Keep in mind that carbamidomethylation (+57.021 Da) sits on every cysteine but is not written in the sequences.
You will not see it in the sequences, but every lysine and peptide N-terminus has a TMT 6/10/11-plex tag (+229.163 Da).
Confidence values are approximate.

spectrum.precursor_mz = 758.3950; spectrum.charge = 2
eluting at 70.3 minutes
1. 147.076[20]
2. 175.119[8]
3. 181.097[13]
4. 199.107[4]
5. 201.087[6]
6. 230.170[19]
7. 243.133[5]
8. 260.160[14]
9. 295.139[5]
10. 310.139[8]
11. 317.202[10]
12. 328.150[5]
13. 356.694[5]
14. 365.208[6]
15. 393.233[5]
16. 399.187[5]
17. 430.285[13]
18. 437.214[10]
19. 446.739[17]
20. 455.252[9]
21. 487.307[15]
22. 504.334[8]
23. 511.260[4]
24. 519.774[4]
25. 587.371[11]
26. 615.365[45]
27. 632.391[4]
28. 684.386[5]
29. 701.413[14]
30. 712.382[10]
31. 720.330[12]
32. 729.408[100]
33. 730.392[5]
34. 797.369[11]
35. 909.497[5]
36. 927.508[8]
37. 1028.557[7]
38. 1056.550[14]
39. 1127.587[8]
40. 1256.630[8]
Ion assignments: y1 147.08; int PT-H2O 181.10; int PT 199.11; int EA 201.09; whole tag 230.17; y2-NH3 243.13; y2 260.16; int PTE-H2O 310.14; b1 317.20; int PTE 328.15; int PTEA 399.19; b2 430.29; b3 487.31; a4 587.37; b4 615.37; a5 701.41; b5-NH3 712.38; b5 729.41; b7-H2O 909.50; b7 927.51; a8 1028.56; b8 1056.55; b9 1127.59; b10 1256.63
Sequences that fit:
* SLGQNPTEAELQ | 99%
Mods: only the fixed ones | Formula: C61[13C]4H107N16[15N]O24 | Calculated mass: 1514.7779 Da | Precursor error: -1.6 ppm | Backbone bonds with an ion: 10 of 11 | Residues the ladder does not order: P6-T7

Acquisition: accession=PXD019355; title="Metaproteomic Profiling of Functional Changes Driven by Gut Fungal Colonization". The material is from Mus musculus. Conditions of this sample: material: jejunal tissue. The protease used was trypsin. Instrument and fragmentation method: Orbitrap Fusion Lumos, HCD.